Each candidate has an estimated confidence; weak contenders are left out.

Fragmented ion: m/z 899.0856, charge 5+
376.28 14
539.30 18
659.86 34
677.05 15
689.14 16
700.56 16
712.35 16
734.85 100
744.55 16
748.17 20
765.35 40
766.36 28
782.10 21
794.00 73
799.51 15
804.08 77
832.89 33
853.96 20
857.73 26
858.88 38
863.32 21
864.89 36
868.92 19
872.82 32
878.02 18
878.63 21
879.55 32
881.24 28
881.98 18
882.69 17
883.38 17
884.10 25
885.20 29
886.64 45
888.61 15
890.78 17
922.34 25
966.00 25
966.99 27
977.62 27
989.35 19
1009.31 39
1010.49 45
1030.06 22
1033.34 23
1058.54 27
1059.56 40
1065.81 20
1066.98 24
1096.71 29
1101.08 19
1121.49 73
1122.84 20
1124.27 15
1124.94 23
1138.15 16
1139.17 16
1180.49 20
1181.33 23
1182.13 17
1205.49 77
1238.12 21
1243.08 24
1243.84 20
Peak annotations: 376.28 (y1 +K[TMT6plex]), 700.56 (y8 2+), 966.00 (y13 2+), 1122.84 (y16 2+ +LIS), 765.35 (b5), 1124.27 (b17 2+)
Call: [TMT6plex]-FAM[Oxidation]VAPDVQIEDGK[TMT6plex]GTILISSEEGETEANNHK[TMT6plex]K[TMT6plex] selected as M+1
Conf.: 0.85
Close rivals: [TMT6plex]-FAM[Oxidation]VAPDVQ[Deamidated]IEDGK[TMT6plex]GTILISSEEGETEANNHK[TMT6plex]K[TMT6plex] (prob. 0.05)
A deamidated peptide is hard to tell from a heavier isotope of the unmodified one.
Elemental formula: C184[13C]16H325N45[15N]4O64S
Calculated mass: 4489.3822 Da
Explained intensity: 7%
Backbone bonds with an ion: 5 of 32
Protein match: SUMO-activating enzyme subunit 2 (UBA2, Q9UBT2)
Position in protein: 473-505
Protein's organism: Homo sapiens
Order not fixed by the main ion series: F1-A5, P6-I17, L18-S20, S21-E25, T26-K32

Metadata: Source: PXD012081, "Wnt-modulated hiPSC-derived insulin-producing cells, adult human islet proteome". The sample was prepared from Homo sapiens. Sample conditions: run type: fraction series; material: hiPSC-derived pancreatic endocrine cells and adult pancreatic islets (mixed in TMT pool); extract: basic pH reversed-phase peptide fraction. Digestion: trypsin. Instrument: Orbitrap Fusion, CID. The fragment scans are low resolution (about ±0.5 m/z).